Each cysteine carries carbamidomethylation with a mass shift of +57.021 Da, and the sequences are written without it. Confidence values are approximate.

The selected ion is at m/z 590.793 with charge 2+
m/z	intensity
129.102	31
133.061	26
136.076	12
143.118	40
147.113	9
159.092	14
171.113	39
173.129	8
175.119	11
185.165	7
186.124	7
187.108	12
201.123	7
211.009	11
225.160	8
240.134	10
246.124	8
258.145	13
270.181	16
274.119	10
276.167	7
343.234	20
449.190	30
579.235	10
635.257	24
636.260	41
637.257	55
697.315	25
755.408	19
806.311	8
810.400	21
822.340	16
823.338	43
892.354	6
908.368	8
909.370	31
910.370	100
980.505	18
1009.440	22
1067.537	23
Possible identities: no peptide assigned
Precursor neutral mass: 1179.571 Da

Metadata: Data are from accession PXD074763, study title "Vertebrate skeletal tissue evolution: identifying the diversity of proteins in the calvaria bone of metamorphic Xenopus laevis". The sample derives from Xenopus laevis. Sample details: material: calvaria bone (frontoparietal); time: stage NF60 (metamorphic tadpole). Proteolytic enzyme: trypsin. The measurements were made on Q Exactive HF-X. Charge deconvolution was applied to those fragments whose charge was readable.